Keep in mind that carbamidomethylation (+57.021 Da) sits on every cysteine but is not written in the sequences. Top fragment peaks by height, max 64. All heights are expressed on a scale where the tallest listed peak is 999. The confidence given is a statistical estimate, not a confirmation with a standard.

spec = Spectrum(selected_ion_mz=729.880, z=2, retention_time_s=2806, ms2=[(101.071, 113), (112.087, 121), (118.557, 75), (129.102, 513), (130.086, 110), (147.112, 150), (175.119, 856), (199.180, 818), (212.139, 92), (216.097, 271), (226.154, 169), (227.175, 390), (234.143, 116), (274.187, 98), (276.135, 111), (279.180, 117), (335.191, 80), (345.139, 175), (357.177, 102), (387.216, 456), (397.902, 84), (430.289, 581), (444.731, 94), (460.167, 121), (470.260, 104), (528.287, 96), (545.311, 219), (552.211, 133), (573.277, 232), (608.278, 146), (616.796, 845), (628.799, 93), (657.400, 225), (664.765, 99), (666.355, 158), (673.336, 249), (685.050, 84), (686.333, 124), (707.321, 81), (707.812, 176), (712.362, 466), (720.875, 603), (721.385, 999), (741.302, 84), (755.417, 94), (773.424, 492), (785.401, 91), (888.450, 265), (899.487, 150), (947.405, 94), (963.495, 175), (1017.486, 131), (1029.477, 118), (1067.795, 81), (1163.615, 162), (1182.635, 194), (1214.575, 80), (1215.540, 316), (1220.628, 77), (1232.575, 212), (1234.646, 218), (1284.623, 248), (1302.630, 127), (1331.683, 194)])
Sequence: LISQEDVEDVRR
Confidence: very high, 99%
Modifications: none
Molecular formula: C60H103N19O23
Calculated mass: 1457.7474 Da
Backbone bonds with an ion: 10 of 11
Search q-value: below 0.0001
Species: Marchantia polymorpha
Order not shown by the fragments: V10-R11
Peak assignments: 101.07 imm(Q); 112.09 imm(R-NH3); 175.12 y(1); 199.18 a(2); 216.10 internal SQ; 227.18 b(2); 345.14 internal SQE; 387.22 y(6)++; 430.29 y(3); 444.73 y(7)++; 460.17 internal SQED; 528.29 y(4)-NH3; 545.31 y(4); 573.28 y(9)++; 608.28 y(10)-NH3++; 616.80 y(10)++; 673.34 y(11)++; 686.33 b(6); 720.88 precursor-H2O++; 755.42 y(6)-H2O; 773.42 y(6); 785.40 b(7); 888.45 y(7); 1017.49 y(8); 1029.48 b(9); 1214.58 y(10)-H2O; 1215.54 y(10)-NH3; 1232.58 y(10); 1284.62 b(11)
Apparently also in the isolation window: KPATVIEDVTATSK (2+, m/z 730.40): 147.11 y(1); 226.15 b(2); 234.14 y(2); 335.19 y(3); 963.50 y(9); 1163.62 y(11); 1234.65 y(12)

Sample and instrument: Material from Marchantia polymorpha was analysed. Experimental condition: run type: fraction series; material: thallus with rhizoids; pooled conditions: Tak-1, Tak-2, Mpfer-1, Mpmri-1; extract: strong cation exchange fractionation; fraction: SCX fraction 8. The protein sample was treated with trypsin for digestion. The peptide ions were fragmented by HCD; the mass spectrometer was Q Exactive Plus.